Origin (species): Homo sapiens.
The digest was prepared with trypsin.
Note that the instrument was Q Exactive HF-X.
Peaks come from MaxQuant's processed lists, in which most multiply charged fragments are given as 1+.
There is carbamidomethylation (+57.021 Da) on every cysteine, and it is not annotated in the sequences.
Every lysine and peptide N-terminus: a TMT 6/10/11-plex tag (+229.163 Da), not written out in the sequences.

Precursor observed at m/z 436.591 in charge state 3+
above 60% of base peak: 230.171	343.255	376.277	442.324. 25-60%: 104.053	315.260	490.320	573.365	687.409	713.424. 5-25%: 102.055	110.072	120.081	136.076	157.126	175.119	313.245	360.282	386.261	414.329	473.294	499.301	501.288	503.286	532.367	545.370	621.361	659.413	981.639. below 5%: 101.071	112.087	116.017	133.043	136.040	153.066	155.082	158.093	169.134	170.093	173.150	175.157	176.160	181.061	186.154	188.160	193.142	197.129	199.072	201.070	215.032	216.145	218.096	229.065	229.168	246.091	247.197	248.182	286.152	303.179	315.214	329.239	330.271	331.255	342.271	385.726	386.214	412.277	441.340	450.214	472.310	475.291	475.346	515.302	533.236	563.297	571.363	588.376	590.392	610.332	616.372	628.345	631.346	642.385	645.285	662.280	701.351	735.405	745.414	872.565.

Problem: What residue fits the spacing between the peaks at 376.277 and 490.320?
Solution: Observed difference: 114.043. Matching residue: asparagine (N). Residue mass: 114.043.

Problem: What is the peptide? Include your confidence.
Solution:
* IVMNMNK [99%]

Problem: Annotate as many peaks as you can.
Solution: whole tag at 230.171, b2 at 442.324, b1 at 343.255, y1 at 376.277, immonium M at 104.053, y2 at 490.320, b3 at 573.365, b4 at 687.409, a1 at 315.260, y2-17 at 473.294, a4 at 659.413, a2 at 414.329, y3 at 621.361, a3 at 545.370, int MN at 246.091, y4 at 735.405, int MN-28 at 218.096, y2-18 at 472.310

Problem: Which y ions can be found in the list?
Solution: y1, y2, y3 and y4.

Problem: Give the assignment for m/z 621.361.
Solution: The ion y3 accounts for m/z 621.361: the last 3 residues (MNK), charge 1+.

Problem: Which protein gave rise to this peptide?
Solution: Very-long-chain 3-oxoacyl-CoA reductase (HSD17B12, Q53GQ0), residues 293 to 299.